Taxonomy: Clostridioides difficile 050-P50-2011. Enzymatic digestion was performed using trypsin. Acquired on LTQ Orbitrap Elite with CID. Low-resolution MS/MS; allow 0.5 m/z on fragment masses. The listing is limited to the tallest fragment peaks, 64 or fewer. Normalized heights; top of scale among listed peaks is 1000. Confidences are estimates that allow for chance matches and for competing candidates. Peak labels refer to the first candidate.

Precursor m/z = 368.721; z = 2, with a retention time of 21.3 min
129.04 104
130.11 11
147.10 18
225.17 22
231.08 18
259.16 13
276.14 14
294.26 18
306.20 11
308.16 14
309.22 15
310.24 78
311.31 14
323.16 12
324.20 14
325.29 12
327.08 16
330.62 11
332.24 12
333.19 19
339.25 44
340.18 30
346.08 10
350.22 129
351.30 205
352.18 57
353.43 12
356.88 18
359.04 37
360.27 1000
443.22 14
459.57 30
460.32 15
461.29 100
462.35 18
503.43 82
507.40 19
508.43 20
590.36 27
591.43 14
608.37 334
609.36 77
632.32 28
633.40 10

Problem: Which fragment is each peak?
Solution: 608.37: y6; 129.04: y1-H2O; 461.29: y5; 609.36: y6 isotope; 462.35: y5 isotope

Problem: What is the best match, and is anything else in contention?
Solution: {"KFGLSGK": "fairly confident"}

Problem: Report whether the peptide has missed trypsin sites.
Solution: Missed sites: 1, after K1.

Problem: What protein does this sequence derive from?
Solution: Ferrous iron transport protein B (feoB1, A0AAX3GWW5), residues 390 to 396 (shared; other genes: 1).